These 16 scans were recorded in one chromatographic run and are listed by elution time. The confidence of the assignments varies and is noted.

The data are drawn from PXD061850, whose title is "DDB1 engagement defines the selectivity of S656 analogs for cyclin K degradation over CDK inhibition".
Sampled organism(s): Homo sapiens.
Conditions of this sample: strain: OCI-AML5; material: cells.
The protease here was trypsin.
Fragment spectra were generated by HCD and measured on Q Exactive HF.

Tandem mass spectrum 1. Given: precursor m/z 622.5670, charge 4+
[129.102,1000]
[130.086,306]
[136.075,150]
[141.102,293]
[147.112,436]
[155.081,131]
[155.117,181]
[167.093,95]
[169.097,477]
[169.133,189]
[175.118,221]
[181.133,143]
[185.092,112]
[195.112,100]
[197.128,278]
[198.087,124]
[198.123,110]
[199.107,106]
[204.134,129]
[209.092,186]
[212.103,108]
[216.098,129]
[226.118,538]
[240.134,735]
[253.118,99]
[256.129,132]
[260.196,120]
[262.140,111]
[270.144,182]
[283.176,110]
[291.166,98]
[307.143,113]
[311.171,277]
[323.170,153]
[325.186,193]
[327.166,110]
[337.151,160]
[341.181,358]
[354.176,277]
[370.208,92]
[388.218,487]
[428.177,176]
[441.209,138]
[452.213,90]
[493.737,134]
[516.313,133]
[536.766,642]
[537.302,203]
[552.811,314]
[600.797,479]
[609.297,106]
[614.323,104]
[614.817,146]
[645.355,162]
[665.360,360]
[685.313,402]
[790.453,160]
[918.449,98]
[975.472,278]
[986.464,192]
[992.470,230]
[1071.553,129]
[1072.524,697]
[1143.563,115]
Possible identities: {"[Delta:H(2)C(2)]-DKAPVQPQQSPAAAPGGTDEKPSGK": "90%"}
Annotated peaks: 147.112 is y(1), 204.134 is y(2), 291.166 is y(3), 388.218 is y(4), 516.313 is y(5), 645.355 is y(6), 918.449 is y(9), 975.472 is y(10), 1072.524 is y(11), 536.766 is y(11)^2+, 1143.563 is y(12), 270.144 is b(2), 341.181 is b(3), 537.302 is b(5), 665.360 is b(6), 986.464 is b(20)^2+, 129.102 is y(1)-H2O, 130.086 is y(1)-NH3, 370.208 is y(4)-H2O, 253.118 is b(2)-NH3, 323.170 is b(3)-H2O, 198.087 is internal-GGT-H2O, 212.103 is internal-PGG, 216.098 is internal-GGT, 226.118 is internal-APG, 240.134 is internal-PAA, 256.129 is internal-SPA, 311.171 is internal-PAAA, 325.186 is internal-PVQ, 327.166 is internal-SPAA, 354.176 is internal-QPQ, 428.177 is internal-PGGTD, 441.209 is internal-PQQS, 609.297 is internal-PQQSPA

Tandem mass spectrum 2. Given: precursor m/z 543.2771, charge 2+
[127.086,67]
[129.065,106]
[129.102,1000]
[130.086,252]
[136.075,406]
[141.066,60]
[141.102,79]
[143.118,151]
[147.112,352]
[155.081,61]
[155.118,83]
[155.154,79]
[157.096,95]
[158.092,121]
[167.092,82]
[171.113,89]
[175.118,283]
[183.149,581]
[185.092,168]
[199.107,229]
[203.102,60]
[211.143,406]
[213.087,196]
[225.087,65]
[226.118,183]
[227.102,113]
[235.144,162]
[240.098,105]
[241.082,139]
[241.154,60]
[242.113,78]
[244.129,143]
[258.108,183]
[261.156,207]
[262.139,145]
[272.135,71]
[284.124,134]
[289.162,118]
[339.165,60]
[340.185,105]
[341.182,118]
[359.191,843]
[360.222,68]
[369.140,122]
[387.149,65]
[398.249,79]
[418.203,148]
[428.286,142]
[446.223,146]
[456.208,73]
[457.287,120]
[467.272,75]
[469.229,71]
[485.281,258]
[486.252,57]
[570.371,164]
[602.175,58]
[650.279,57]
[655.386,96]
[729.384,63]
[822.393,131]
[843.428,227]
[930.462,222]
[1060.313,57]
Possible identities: {"[Delta:H(2)C(2)]-LAEEQEVNK": "90%"}
Annotated peaks: 147.112 is y(1), 261.156 is y(2), 360.222 is y(3), 211.143 is b(2), 340.185 is b(3), 469.229 is b(4), 129.102 is y(1)-H2O, 130.086 is y(1)-NH3, 244.129 is y(2)-NH3, 183.149 is a(2), 369.140 is internal-EEQ-H2O, 387.149 is internal-EEQ

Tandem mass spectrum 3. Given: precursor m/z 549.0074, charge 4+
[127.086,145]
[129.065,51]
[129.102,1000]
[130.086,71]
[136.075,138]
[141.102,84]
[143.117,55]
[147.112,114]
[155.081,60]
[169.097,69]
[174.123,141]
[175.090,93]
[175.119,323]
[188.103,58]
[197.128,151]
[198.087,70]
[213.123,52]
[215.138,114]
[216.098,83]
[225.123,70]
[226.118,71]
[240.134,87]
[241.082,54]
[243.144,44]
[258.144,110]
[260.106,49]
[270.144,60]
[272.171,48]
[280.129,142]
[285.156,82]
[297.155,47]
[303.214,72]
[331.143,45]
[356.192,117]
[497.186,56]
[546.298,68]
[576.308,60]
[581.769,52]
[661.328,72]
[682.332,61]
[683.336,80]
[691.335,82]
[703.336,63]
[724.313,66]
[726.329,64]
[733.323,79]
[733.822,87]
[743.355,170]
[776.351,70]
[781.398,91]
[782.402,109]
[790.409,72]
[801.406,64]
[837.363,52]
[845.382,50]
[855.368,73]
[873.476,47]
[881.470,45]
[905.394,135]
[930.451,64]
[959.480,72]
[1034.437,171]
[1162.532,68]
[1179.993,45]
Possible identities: {"[Carbamidomethyl]-VQAMQISSEKEEDDNEKR": "70%", "something else": "30%"}
Annotated peaks: 175.119 is y(1), 303.214 is y(2), 546.298 is y(4), 661.328 is y(5), 776.351 is y(6), 905.394 is y(7), 1034.437 is y(8), 1162.532 is y(9), 581.769 is y(9)^2+, 733.323 is y(12)^2+, 285.156 is b(2), 356.192 is b(3), 724.313 is y(12)-H2O^2+, 845.382 is y(14)-NH3^2+, 129.102 is a(1), 331.143 is internal-QAM, 733.822 is y(12)^2+ M+1

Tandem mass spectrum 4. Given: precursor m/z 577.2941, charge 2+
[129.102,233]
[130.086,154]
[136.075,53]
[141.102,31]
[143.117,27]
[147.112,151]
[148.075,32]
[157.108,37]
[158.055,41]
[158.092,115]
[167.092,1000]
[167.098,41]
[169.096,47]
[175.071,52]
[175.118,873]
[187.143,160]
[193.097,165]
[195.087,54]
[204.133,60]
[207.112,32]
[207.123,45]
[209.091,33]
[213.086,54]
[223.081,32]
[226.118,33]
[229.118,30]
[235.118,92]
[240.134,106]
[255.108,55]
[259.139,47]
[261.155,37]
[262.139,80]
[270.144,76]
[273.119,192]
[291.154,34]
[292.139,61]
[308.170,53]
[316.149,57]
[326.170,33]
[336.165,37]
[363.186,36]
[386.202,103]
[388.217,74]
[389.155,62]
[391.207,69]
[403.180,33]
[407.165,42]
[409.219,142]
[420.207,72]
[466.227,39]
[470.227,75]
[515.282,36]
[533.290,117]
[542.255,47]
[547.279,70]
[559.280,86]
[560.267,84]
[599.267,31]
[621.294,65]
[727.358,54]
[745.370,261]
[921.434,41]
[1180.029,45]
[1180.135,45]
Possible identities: {"TLH[Carbamidomethyl]PDLGTDK": "75%", "something else": "25%"}
Annotated peaks: 147.112 is y(1), 262.139 is y(2), 363.186 is y(3), 420.207 is y(4), 533.290 is y(5), 745.370 is y(7), 470.227 is y(8)^2+, 409.219 is b(3), 621.294 is b(5), 129.102 is y(1)-H2O, 130.086 is y(1)-NH3, 403.180 is y(4)-NH3, 515.282 is y(5)-H2O, 316.149 is y(6)-NH3^2+, 727.358 is y(7)-H2O, 921.434 is y(8)-H2O, 391.207 is b(3)-H2O, 187.143 is a(2), 326.170 is internal-PDL, 407.165 is internal-H[Carbamidomethyl]PD, 599.267 is internal-PDLGTD

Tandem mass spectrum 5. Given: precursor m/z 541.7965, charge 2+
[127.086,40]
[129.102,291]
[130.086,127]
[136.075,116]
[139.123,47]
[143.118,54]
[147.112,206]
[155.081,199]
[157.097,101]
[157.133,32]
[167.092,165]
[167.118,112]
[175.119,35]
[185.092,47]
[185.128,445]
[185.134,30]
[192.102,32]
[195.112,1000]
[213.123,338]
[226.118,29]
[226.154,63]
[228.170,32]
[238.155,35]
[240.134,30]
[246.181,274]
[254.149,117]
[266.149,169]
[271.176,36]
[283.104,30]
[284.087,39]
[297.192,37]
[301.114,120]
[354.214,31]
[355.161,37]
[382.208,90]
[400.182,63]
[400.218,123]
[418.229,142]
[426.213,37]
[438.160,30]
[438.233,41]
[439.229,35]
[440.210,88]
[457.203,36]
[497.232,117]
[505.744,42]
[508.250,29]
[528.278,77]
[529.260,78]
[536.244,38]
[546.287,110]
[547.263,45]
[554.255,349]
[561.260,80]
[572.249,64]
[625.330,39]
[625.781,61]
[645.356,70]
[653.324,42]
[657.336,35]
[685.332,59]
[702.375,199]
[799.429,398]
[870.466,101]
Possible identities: {"[Delta:H(2)C(2)]-VSAPGVQGDVK": "90%"}
Annotated peaks: 147.112 is y(1), 246.181 is y(2), 418.229 is y(4), 546.287 is y(5), 645.356 is y(6), 702.375 is y(7), 799.429 is y(8), 400.218 is y(8)^2+, 870.466 is y(9), 213.123 is b(2), 438.233 is b(5), 129.102 is y(1)-H2O, 130.086 is y(1)-NH3, 228.170 is y(2)-H2O, 528.278 is y(5)-H2O, 529.260 is y(5)-NH3, 195.112 is b(2)-H2O, 266.149 is b(3)-H2O, 185.128 is a(2), 127.086 is internal-PG-CO, 155.081 is internal-PG, 157.097 is internal-GV, 226.118 is internal-APG, 254.149 is internal-PGV, 301.114 is internal-QGD, 382.208 is internal-PGVQ, 400.182 is internal-VQGD, 439.229 is internal-PGVQG, 554.255 is internal-PGVQGD

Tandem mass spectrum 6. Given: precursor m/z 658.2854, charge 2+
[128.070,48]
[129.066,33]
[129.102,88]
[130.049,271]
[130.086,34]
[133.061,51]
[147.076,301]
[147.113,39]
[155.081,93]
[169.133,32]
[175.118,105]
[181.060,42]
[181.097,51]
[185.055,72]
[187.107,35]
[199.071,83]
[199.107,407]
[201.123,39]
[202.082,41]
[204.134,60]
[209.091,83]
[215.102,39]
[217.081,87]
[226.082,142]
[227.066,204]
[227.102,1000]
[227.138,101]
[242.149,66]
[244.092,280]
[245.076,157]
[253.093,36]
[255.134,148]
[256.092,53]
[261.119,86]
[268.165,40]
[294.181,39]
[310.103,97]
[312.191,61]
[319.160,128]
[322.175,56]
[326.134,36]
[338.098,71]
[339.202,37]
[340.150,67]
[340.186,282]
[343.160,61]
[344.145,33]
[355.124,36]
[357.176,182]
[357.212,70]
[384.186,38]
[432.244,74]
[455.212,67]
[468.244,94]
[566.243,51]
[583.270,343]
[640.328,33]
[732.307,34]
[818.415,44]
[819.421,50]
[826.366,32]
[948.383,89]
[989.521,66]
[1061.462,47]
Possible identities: {"[Delta:H(2)C(2)]-EALQDVEDENQ": "90%"}
Annotated peaks: 147.076 is y(1), 261.119 is y(2), 227.102 is b(2), 340.186 is b(3), 468.244 is b(4), 583.270 is b(5), 129.066 is y(1)-H2O, 130.049 is y(1)-NH3, 244.092 is y(2)-NH3, 209.091 is b(2)-H2O, 322.175 is b(3)-H2O, 566.243 is b(5)-NH3, 128.070 is a(1), 199.107 is a(2), 312.191 is a(3), 187.107 is internal-DV-CO, 215.102 is internal-DV, 217.081 is internal-ED-CO, 227.066 is internal-ED-H2O, 242.149 is internal-LQ, 245.076 is internal-ED, 326.134 is internal-DVE-H2O, 343.160 is internal-QDV, 344.145 is internal-DVE, 357.176 is internal-LQD

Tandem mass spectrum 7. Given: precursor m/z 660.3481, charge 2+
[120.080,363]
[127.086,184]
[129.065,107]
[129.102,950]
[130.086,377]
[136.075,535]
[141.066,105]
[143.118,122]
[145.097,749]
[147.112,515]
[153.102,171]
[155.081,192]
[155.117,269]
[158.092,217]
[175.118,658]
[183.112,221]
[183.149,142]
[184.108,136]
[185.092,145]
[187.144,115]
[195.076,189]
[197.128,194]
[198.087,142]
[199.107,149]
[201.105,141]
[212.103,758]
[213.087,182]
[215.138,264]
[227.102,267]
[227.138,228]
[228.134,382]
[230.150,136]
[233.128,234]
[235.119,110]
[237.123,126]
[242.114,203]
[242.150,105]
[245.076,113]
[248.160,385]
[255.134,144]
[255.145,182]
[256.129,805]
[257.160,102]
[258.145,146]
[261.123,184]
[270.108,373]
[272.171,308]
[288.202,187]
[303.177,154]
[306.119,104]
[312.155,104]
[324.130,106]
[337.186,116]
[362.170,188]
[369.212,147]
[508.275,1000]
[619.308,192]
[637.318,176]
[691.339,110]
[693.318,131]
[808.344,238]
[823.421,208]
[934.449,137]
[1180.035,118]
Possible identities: {"[Delta:H(2)C(2)]-TQIQSVEPYTK": "85%", "something else": "15%"}
Annotated peaks: 147.112 is y(1), 248.160 is y(2), 508.275 is y(4), 637.318 is y(5), 823.421 is y(7), 256.129 is b(2), 369.212 is b(3), 129.102 is y(1)-H2O, 130.086 is y(1)-NH3, 230.150 is y(2)-H2O, 619.308 is y(5)-H2O, 934.449 is y(8)-NH3, 228.134 is a(2), 362.170 is internal-PYT, 136.075 is Y immonium

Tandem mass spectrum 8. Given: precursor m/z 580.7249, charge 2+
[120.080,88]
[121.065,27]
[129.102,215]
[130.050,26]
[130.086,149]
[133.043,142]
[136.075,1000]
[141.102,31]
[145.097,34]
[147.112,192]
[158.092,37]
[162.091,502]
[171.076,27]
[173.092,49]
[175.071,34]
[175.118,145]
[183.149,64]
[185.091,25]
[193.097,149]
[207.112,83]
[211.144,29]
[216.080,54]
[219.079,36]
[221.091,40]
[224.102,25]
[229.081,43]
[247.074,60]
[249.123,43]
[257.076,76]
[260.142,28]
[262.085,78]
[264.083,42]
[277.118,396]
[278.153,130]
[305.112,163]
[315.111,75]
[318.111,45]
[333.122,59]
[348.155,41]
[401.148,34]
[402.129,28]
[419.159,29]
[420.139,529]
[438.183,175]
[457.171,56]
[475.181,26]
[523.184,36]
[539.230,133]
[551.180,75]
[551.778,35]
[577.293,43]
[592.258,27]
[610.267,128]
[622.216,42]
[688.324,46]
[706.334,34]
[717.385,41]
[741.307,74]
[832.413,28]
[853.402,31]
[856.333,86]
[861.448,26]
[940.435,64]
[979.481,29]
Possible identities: {"[Delta:H(2)C(2)]-YDDMATC[Carbamidomethyl]MK": "90%"}
Annotated peaks: 147.112 is y(1), 278.153 is y(2), 438.183 is y(3), 539.230 is y(4), 610.267 is y(5), 741.307 is y(6), 856.333 is y(7), 305.112 is b(2), 420.139 is b(3), 551.180 is b(4), 622.216 is b(5), 129.102 is y(1)-H2O, 130.086 is y(1)-NH3, 260.142 is y(2)-H2O, 592.258 is y(5)-H2O, 402.129 is b(3)-H2O, 162.091 is a(1), 277.118 is a(2), 523.184 is a(4), 145.097 is internal-AT-CO, 173.092 is internal-AT, 219.079 is internal-DM-CO, 247.074 is internal-DM, 262.085 is internal-TC[Carbamidomethyl], 315.111 is internal-ATC[Carbamidomethyl]-H2O, 318.111 is internal-DMA, 333.122 is internal-ATC[Carbamidomethyl], 419.159 is internal-DMAT, 133.043 is C(cam) immonium, 136.075 is Y immonium

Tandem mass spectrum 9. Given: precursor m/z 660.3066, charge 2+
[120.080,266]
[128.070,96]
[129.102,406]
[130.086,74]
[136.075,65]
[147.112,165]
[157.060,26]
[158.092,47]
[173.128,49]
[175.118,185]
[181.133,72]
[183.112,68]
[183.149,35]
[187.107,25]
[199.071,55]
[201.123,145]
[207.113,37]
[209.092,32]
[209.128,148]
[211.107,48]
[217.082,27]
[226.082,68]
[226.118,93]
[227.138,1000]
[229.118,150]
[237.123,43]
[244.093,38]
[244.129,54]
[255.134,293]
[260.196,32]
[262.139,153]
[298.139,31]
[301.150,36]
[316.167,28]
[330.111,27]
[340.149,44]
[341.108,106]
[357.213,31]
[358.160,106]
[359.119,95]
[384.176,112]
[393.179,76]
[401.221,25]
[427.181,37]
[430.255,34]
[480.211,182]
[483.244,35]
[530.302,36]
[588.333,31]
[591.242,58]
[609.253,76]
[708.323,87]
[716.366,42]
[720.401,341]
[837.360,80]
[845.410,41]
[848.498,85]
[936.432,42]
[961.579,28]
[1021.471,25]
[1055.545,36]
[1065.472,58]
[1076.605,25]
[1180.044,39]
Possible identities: {"[Delta:H(2)C(2)]-EVEVEVESMDK": "85%", "something else": "15%"}
Annotated peaks: 147.112 is y(1), 262.139 is y(2), 393.179 is y(3), 480.211 is y(4), 609.253 is y(5), 708.323 is y(6), 837.360 is y(7), 936.432 is y(8), 1065.472 is y(9), 255.134 is b(2), 384.176 is b(3), 483.244 is b(4), 129.102 is y(1)-H2O, 130.086 is y(1)-NH3, 244.129 is y(2)-H2O, 591.242 is y(5)-H2O, 237.123 is b(2)-H2O, 128.070 is a(1), 227.138 is a(2), 199.071 is internal-ES-H2O, 201.123 is internal-VE-CO, 211.107 is internal-VE-H2O, 217.082 is internal-ES, 229.118 is internal-VE, 340.149 is internal-EVE-H2O, 358.160 is internal-EVE

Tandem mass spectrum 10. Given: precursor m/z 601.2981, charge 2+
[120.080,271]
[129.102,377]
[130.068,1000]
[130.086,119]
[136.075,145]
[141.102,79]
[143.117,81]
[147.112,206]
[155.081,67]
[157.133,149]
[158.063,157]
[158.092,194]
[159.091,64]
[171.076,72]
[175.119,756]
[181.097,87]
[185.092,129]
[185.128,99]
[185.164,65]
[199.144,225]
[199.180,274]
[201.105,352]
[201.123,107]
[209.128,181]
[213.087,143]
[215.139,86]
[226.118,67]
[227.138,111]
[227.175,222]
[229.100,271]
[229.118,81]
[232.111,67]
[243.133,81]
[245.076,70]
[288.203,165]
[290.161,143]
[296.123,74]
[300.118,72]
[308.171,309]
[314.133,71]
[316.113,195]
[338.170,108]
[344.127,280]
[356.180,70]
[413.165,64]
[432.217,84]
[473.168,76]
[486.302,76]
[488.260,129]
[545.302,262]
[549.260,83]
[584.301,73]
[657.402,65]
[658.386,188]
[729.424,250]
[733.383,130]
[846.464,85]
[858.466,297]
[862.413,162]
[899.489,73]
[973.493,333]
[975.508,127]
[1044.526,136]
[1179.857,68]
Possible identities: {"[Delta:H(2)C(2)]-MADEAILQER": "90%"}
Annotated peaks: 175.119 is y(1), 432.217 is y(3), 545.302 is y(4), 658.386 is y(5), 729.424 is y(6), 858.466 is y(7), 973.493 is y(8), 1044.526 is y(9), 158.063 is b(1), 229.100 is b(2), 344.127 is b(3), 473.168 is b(4), 158.092 is y(1)-NH3, 130.068 is a(1), 201.105 is a(2), 157.133 is internal-AI-CO, 185.128 is internal-AI, 199.180 is internal-IL-CO, 227.175 is internal-IL, 245.076 is internal-DE, 316.113 is internal-ADE

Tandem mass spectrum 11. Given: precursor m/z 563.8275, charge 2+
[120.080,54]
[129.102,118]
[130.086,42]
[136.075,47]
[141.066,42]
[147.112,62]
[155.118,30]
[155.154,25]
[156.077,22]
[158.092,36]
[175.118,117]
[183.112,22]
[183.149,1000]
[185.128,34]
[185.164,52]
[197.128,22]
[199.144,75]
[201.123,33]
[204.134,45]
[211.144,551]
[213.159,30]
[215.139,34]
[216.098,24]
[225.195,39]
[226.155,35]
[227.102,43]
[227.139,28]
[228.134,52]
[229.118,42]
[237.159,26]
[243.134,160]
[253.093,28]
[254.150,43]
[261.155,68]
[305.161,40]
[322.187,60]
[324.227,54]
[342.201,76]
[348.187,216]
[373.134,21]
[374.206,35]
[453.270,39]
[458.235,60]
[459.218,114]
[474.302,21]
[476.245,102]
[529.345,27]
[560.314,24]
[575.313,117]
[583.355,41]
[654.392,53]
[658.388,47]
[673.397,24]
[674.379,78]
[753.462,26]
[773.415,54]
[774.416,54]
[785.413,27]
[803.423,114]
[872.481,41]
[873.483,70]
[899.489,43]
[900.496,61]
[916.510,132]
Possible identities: {"[Delta:H(2)C(2)]-ALLEVVQSGGK": "80%", "something else": "20%"}
Annotated peaks: 147.112 is y(1), 204.134 is y(2), 261.155 is y(3), 348.187 is y(4), 476.245 is y(5), 575.313 is y(6), 674.379 is y(7), 803.423 is y(8), 916.510 is y(9), 211.144 is b(2), 324.227 is b(3), 453.270 is b(4), 129.102 is y(1)-H2O, 130.086 is y(1)-NH3, 458.235 is y(5)-H2O, 459.218 is y(5)-NH3, 785.413 is y(8)-H2O, 899.489 is y(9)-NH3, 183.149 is a(2), 199.144 is internal-VV, 201.123 is internal-EV-CO, 215.139 is internal-LE-CO, 216.098 is internal-QS, 228.134 is internal-VQ, 229.118 is internal-EV, 243.134 is internal-LE, 342.201 is internal-LEV

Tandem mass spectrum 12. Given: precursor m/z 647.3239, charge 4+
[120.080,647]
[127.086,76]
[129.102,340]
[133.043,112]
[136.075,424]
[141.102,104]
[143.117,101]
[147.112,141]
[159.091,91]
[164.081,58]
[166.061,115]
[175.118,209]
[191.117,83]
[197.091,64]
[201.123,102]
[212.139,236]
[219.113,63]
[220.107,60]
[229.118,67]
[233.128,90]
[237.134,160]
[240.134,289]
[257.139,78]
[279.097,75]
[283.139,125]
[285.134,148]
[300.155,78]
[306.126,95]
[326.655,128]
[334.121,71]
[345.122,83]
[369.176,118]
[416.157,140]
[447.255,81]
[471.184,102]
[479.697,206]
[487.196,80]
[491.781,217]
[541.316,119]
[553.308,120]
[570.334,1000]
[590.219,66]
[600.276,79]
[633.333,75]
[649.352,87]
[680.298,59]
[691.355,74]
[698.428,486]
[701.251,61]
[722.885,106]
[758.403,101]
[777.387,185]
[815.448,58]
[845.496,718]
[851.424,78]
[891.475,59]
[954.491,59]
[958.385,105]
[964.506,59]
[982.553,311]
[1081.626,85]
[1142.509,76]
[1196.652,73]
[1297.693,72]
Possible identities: {"[Delta:H(2)C(2)]-VNESSHYDLAFTDVHFKPGQIR": "85%", "something else": "15%"}
Annotated peaks: 175.118 is y(1), 570.334 is y(5), 698.428 is y(6), 845.496 is y(7), 982.553 is y(8), 491.781 is y(8)^2+, 1081.626 is y(9), 541.316 is y(9)^2+, 1196.652 is y(10), 1297.693 is y(11), 649.352 is y(11)^2+, 722.885 is y(12)^2+, 758.403 is y(13)^2+, 240.134 is b(2), 369.176 is b(3), 680.298 is b(6), 958.385 is b(8), 479.697 is b(8)^2+, 1142.509 is b(10), 553.308 is y(5)-NH3, 471.184 is b(8)-NH3^2+, 212.139 is a(2), 191.117 is internal-AF-CO, 201.123 is internal-DL-CO, 219.113 is internal-AF, 229.118 is internal-DL, 237.134 is internal-VH, 257.139 is internal-HF-CO, 279.097 is internal-YD, 283.139 is internal-PGQ, 285.134 is internal-HF, 300.155 is internal-DLA, 416.157 is internal-HYD, 120.080 is F immonium, 136.075 is Y immonium

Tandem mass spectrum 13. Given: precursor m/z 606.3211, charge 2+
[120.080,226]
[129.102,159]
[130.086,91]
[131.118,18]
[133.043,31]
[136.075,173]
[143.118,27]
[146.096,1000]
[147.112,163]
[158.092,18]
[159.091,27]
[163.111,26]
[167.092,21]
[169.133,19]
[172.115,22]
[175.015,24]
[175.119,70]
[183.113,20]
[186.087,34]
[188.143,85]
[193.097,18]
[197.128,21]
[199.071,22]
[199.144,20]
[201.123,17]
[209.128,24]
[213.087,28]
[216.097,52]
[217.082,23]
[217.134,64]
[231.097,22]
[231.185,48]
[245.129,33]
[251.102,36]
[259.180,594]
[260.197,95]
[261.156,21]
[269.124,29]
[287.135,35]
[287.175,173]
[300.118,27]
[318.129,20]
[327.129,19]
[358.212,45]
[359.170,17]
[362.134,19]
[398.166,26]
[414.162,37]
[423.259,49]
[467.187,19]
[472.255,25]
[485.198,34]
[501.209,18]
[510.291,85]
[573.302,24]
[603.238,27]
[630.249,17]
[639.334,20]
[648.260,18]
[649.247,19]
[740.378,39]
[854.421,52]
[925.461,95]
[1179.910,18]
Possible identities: {"[Delta:H(2)C(2)]-IFANTESYLK": "90%"}
Annotated peaks: 147.112 is y(1), 260.197 is y(2), 423.259 is y(3), 510.291 is y(4), 639.334 is y(5), 740.378 is y(6), 854.421 is y(7), 925.461 is y(8), 287.175 is b(2), 358.212 is b(3), 472.255 is b(4), 573.302 is b(5), 129.102 is y(1)-H2O, 130.086 is y(1)-NH3, 259.180 is a(2), 158.092 is internal-AN-CO, 186.087 is internal-AN, 199.071 is internal-ES-H2O, 213.087 is internal-TE-H2O, 216.097 is internal-NT, 217.082 is internal-ES, 231.097 is internal-TE, 251.102 is internal-SY, 269.124 is internal-ANT-H2O, 287.135 is internal-ANT, 300.118 is internal-TES-H2O, 318.129 is internal-TES, 120.080 is F immonium, 136.075 is Y immonium

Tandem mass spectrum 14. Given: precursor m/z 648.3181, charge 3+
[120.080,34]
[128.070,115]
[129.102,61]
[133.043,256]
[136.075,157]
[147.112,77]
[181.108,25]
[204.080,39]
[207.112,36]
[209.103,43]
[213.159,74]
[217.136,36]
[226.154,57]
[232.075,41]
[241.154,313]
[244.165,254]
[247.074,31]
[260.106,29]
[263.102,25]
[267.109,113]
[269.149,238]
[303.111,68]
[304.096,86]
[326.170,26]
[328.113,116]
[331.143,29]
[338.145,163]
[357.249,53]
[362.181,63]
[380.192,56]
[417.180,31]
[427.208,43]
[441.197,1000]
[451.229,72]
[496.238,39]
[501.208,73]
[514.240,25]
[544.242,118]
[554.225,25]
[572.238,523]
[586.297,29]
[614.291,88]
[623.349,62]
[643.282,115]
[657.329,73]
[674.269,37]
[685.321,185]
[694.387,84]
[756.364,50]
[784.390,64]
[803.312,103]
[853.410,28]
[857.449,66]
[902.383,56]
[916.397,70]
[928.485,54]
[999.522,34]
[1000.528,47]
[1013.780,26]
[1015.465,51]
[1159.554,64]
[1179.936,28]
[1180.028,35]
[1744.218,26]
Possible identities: {"[Delta:H(2)C(2)]-IEGDMIVC[Carbamidomethyl]AAYAHELPK": "90%"}
Annotated peaks: 147.112 is y(1), 244.165 is y(2), 357.249 is y(3), 623.349 is y(5), 694.387 is y(6), 857.449 is y(7), 928.485 is y(8), 999.522 is y(9), 1159.554 is y(10), 269.149 is b(2), 326.170 is b(3), 441.197 is b(4), 572.238 is b(5), 685.321 is b(6), 784.390 is b(7), 1015.465 is b(9), 129.102 is y(1)-H2O, 226.154 is y(2)-H2O, 554.225 is b(5)-H2O, 241.154 is a(2), 544.242 is a(5), 657.329 is a(6), 181.108 is internal-AH-CO, 204.080 is internal-C[Carbamidomethyl]A-CO, 209.103 is internal-AH, 213.159 is internal-IV, 232.075 is internal-C[Carbamidomethyl]A, 247.074 is internal-DM, 260.106 is internal-VC[Carbamidomethyl], 267.109 is internal-HE, 303.111 is internal-C[Carbamidomethyl]AA, 304.096 is internal-GDM, 331.143 is internal-VC[Carbamidomethyl]A, 338.145 is internal-AHE, 362.181 is internal-HEL-H2O, 380.192 is internal-HEL, 417.180 is internal-GDMI, 451.229 is internal-AHEL, 501.208 is internal-YAHE, 133.043 is C(cam) immonium, 136.075 is Y immonium

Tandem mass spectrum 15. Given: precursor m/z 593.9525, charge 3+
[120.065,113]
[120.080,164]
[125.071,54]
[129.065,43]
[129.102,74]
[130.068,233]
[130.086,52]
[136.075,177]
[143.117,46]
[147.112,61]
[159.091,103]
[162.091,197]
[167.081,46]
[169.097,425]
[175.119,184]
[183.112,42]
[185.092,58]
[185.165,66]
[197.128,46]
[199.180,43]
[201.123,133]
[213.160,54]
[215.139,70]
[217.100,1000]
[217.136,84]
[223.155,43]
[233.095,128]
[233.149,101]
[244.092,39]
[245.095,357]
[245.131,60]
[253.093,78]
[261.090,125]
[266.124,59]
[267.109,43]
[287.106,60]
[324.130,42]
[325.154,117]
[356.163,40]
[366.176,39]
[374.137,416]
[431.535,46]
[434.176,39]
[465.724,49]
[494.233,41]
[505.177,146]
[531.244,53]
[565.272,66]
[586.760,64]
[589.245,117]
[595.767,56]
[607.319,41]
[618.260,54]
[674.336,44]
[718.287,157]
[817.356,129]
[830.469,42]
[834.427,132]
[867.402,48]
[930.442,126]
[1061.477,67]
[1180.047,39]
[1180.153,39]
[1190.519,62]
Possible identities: {"[Delta:H(2)C(2)]-SMEMLVEHQAHDILT": "40%", "something else": "60%"}
Annotated peaks: 120.065 is y(1), 233.149 is y(2), 245.095 is b(2), 374.137 is b(3), 505.177 is b(4), 618.260 is b(5), 215.139 is y(2)-H2O, 217.100 is a(2), 324.130 is internal-AHD, 366.176 is internal-VEH, 494.233 is internal-VEHQ

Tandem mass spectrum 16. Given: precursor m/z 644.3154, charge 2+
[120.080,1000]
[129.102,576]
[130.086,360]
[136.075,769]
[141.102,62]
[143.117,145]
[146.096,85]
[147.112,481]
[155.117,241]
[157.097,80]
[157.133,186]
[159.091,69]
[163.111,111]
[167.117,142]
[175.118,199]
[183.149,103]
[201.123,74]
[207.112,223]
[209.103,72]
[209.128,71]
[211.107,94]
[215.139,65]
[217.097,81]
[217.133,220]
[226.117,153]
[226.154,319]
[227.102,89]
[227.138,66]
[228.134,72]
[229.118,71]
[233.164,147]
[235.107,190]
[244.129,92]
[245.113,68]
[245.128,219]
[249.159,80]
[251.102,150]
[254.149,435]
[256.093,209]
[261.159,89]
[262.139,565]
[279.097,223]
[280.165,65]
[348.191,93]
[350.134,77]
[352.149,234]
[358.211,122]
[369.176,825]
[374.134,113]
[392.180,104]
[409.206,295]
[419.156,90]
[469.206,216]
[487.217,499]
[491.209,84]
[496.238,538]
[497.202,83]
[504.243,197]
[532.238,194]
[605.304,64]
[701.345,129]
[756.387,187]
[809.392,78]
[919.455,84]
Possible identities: {"[Delta:H(2)C(2)]-LNDYIFSFDK": "90%"}
Annotated peaks: 147.112 is y(1), 262.139 is y(2), 409.206 is y(3), 496.238 is y(4), 756.387 is y(6), 919.455 is y(7), 254.149 is b(2), 369.176 is b(3), 532.238 is b(4), 129.102 is y(1)-H2O, 130.086 is y(1)-NH3, 244.129 is y(2)-H2O, 245.113 is y(2)-NH3, 392.180 is y(3)-NH3, 352.149 is b(3)-NH3, 226.154 is a(2), 504.243 is a(4), 207.112 is internal-FS-CO, 217.097 is internal-FS-H2O, 233.164 is internal-IF-CO, 235.107 is internal-FS, 251.102 is internal-DY-CO, 261.159 is internal-IF, 279.097 is internal-DY, 348.191 is internal-IFS, 350.134 is internal-SFD, 497.202 is internal-FSFD, 120.080 is F immonium, 136.075 is Y immonium